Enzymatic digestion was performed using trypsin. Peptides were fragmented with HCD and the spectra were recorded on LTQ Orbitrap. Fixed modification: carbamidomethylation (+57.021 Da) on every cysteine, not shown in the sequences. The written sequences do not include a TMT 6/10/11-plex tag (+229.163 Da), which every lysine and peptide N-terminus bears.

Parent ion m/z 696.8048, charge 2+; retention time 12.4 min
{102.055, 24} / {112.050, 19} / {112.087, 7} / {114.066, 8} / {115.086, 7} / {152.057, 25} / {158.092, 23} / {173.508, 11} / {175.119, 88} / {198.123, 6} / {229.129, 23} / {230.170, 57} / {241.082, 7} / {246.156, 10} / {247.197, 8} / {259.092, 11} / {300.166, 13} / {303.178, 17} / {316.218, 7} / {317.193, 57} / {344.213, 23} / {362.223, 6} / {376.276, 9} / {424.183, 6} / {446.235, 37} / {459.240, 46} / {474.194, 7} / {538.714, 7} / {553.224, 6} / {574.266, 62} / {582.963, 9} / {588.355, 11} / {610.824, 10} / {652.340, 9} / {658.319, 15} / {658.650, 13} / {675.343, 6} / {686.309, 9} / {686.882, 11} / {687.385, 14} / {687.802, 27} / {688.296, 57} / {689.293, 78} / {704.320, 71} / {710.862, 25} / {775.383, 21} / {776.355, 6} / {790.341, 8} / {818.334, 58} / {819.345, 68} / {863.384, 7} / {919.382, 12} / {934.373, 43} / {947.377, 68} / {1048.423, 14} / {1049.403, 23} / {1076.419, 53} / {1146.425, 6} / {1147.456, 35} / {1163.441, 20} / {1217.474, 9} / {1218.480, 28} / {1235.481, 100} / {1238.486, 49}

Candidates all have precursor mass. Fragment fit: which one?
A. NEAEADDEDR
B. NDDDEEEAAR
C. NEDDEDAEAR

The answer is B, NDDDEEEAAR.

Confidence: 0.99
Peak assignments: {"175.119": "y1", "689.293": "b4", "704.320": "y6", "819.345": "y7", "947.377": "b6", "574.266": "b3", "818.334": "b5", "317.193": "y3", "230.170": "intact tag", "688.296": "prec-NH3²⁺", "1076.419": "b7", "459.240": "b2", "934.373": "y8", "446.235": "y4", "1147.456": "b8", "687.802": "prec-H2O²⁺", "102.055": "E immonium", "229.129": "y2-NH3", "158.092": "y1-NH3", "344.213": "b1", "1049.403": "y9", "1048.423": "a7", "300.166": "y3-NH3", "919.382": "a6", "259.092": "internal EE", "246.156": "y2", "686.309": "y6-H2O", "790.341": "a5", "316.218": "a1", "112.087": "R-NH3 immonium", "241.082": "internal EE-H2O"}